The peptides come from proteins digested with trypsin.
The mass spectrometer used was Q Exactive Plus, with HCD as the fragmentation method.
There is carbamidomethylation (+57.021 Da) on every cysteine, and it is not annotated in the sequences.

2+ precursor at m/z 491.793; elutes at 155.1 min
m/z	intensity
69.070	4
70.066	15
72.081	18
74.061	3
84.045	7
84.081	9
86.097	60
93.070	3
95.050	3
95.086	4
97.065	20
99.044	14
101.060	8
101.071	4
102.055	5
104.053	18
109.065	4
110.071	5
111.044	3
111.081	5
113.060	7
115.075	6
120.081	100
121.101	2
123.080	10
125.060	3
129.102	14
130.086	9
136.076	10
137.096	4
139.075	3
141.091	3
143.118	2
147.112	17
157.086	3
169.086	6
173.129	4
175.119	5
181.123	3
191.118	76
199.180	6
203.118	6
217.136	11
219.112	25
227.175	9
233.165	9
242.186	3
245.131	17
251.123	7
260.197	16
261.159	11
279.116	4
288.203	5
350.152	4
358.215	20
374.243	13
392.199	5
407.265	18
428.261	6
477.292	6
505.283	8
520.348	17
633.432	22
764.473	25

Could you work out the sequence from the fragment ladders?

The 2+ precursor ion, m/z 491.793, has neutral mass 981.571 Da.

Beginning at water plus a proton (19.018), read the y ions from the C-terminus:
y1 147.112: +128.094 = K
y2 260.197: +113.085 = L/I
y3 407.265: +147.068 = F
y4 520.348: +113.083 = L/I
y5 633.432: +113.084 = L/I
y6 764.473: +131.041 = M
Going from the last y ion to the whole peptide (MH+): 218.11 = a gap that could be A + F

b ladder, starting at 1.007 for a proton, read from the N-terminus:
b2 219.112: +218.105 = a gap that could be A + F
b3 350.152: +131.040 = M

Combined: {218.105}MLLFLK. These steps give only the mass of each gap. L stands for leucine or isoleucine, which have the same mass.

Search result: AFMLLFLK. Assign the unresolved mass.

The gap of 218.105 is AF, calculated 218.106.
The peptide's calculated mass is 981.572 Da.

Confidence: 0.99
Assigned peaks: 147.112 y1, 260.197 y2, 407.265 y3, 520.348 y4, 633.432 y5, 764.473 y6, 219.112 b2, 350.152 b3, 129.102 y1-H2O, 130.086 y1-NH3, 242.186 y2-H2O, 191.118 a2, 199.180 int(LL-CO), 217.136 int(ML-CO), 227.175 int(LL), 233.165 int(LF-CO), 245.131 int(ML), 251.123 int(FM-CO), 261.159 int(LF), 279.116 int(FM), 358.215 int(MLL), 374.243 int(LLF), 392.199 int(FML), 505.283 int(FMLL), 84.081 immonium K-NH3, 86.097 immonium L/I, 104.053 immonium M, 120.081 immonium F